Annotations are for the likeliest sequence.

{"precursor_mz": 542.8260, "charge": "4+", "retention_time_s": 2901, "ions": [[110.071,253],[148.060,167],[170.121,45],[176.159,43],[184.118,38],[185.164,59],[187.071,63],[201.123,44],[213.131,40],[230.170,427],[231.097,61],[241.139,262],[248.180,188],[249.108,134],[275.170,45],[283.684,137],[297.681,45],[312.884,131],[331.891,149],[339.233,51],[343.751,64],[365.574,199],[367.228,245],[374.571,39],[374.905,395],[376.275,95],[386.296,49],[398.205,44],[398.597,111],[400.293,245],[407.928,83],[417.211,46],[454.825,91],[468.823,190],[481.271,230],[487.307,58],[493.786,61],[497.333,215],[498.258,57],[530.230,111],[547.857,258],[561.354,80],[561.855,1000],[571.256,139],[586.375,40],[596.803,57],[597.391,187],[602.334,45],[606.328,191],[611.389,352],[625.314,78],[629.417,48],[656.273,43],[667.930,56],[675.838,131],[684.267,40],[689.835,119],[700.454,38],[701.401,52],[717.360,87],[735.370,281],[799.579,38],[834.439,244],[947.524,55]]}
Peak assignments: 110.071 [imm. H], 187.071 [int GE], 230.170 [whole tag], 312.884 [b4^3+], 331.891 [b5^3+], 343.751 [b2^2+], 374.905 [b6^3+], 400.293 [b3^2+], 407.928 [b7^3+], 468.823 [b4^2+], 487.307 [int EK(+229.16)], 497.333 [b5^2+], 561.855 [b6^2+], 586.375 [int VEK(+229.16)], 602.334 [int EK(+229.16)D], 606.328 [y3], 611.389 [b7^2+], 667.930 [b8^2+], 701.401 [int VEK(+229.16)D], 717.360 [y4-H2O], 735.370 [y4], 799.579 [b3], 834.439 [y5], 947.524 [y6]
Suggested sequence: (+229.16)-K(+229.16)VLHGEVIVEK(+229.16)DD (very strong, 99%)
Elemental formula: C89[13C]12H169N20[15N]3O28 | Calculated mass: 2167.2821 Da | Explained intensity: 54% | Cleavages seen: 9 of 12 | Protein's organism: Equus caballus | Neutral mass: 2167.275 Da

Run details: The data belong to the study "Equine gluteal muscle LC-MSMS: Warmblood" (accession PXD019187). Species: Equus caballus. Digested with trypsin. Spectra from Q Exactive HF.